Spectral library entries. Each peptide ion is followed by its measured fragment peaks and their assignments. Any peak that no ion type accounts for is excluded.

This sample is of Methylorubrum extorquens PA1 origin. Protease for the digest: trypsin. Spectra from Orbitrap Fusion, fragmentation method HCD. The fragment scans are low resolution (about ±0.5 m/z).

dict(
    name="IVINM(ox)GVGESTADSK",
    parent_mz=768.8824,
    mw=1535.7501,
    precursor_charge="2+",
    mz_values=np.array([129.22, 185.18, 213.09, 234.17, 349.13, 420.25, 521.30, 587.48, 606.55, 608.37, 609.34, 627.34, 662.83, 737.44, 738.34, 794.44, 795.42, 893.51, 950.50, 951.57, 1097.61, 1211.60, 1324.70]),
    intensity_values=np.array([12, 57, 87, 26, 11, 11, 10, 13, 32, 26, 8, 9, 33, 16, 10, 100, 28, 12, 75, 17, 27, 41, 14]),
    assignment=["y1-H2O", "a2", "b2", "y2", "y3", "y4", "y5", "b5", "y12++", "y6", "y6 13C", "b6-NH3", "y13++", "y7", "y7 13C", "y8", "y8 13C", "y9", "y10", "y10 13C", "y11", "y12", "y13"]
)
Confidence: confident, 99%